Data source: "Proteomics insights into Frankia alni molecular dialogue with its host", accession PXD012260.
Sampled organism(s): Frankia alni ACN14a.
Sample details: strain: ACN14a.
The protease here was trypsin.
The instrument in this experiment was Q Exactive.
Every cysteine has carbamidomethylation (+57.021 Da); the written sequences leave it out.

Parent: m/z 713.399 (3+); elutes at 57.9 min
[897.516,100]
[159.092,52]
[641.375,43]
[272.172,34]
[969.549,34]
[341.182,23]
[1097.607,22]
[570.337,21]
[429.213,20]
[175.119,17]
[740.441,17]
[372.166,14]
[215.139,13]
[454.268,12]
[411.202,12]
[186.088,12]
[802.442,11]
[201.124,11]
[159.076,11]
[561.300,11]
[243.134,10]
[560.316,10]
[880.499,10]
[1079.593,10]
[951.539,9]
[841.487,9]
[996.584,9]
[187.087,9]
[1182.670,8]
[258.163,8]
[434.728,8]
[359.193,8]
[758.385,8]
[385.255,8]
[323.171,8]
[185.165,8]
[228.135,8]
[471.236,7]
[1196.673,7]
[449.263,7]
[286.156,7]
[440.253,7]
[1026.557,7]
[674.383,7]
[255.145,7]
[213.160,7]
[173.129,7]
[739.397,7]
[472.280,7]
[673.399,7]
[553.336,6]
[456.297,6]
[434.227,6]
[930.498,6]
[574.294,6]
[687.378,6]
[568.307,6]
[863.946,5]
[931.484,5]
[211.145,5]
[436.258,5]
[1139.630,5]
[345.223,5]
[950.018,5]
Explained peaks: y_1 175.119, y_2 272.172, y_3 385.255, y_4 456.297, y_5 570.337, y_6 641.375, y_7 740.441, y_8 841.487, y_10 969.549, y_11 1097.607, y_12 1196.673, b_2 159.076, b_4 359.193, b_5 472.280, y_2-NH3 255.145, y_9-H2O 880.499, y_10-H2O 951.539, y_11-H2O 1079.593, b_4-H2O 341.182, b_5-H2O 454.268, b_6-H2O 553.336, int LS-CO 173.129, int GQ 186.088, int LS 201.124, int IP 211.145, int QV 228.135, int VW 286.156, int WGQ 372.166, int VWGQ 471.236, immonium W 159.092
Peptide call: SALSLVWGQVQAGTVANAIPR
Reliability: 0.99
Theoretical neutral mass: 2137.1644 Da; Matched intensity: 55%; From protein: Peptidase (FRAAL1204, Q0RRF3); Position in protein: 241-261; Species: Frankia alni; Precursor neutral mass: 2137.175 Da; Order taken from the database: S1-A2, L3-S4, V6-Q9, A12-G13
Probably mixed in: VLYIGVSEWSAEQITDAVR (3+, m/z 712.70): b_2 213.160, y_3 345.223, y_5 561.300, y_6 674.383, y_7 802.442, y_8 931.484